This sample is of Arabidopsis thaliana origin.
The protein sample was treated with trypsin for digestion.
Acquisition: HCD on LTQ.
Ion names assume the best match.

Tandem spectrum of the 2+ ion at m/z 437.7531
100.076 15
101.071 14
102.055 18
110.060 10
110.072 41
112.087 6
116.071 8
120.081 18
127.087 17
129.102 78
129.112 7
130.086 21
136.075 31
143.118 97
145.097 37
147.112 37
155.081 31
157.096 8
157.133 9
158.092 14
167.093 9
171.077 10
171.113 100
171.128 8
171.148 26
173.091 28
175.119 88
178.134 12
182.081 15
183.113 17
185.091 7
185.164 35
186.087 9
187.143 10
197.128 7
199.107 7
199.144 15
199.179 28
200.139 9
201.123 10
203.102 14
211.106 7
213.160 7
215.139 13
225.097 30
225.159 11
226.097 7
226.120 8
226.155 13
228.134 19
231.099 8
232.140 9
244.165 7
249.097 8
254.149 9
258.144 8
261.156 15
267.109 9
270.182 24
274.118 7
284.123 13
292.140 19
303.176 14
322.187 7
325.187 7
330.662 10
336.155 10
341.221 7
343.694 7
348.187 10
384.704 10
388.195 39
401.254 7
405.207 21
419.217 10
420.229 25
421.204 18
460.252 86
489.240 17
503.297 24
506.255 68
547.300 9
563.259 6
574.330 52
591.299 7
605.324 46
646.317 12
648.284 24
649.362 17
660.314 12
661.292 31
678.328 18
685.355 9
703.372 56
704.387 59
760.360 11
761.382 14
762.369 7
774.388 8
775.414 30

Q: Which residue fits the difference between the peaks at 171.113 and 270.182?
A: The two peaks differ by 99.069; this matches valine (V), residue mass 99.068.

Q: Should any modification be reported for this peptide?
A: None to report.

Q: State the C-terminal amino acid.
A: The residue is lysine (K).

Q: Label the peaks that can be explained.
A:
147.112: y1
261.156: y2
348.187: y3
405.207: y4
506.255: y5
605.324: y6
704.387: y7
171.113: b2
270.182: b3
129.102: y1-H2O
130.086: y1-NH3
343.694: y7-H2O²⁺
143.118: a2
258.144: int VTG

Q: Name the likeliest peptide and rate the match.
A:
1. VAVVTGSNK 99%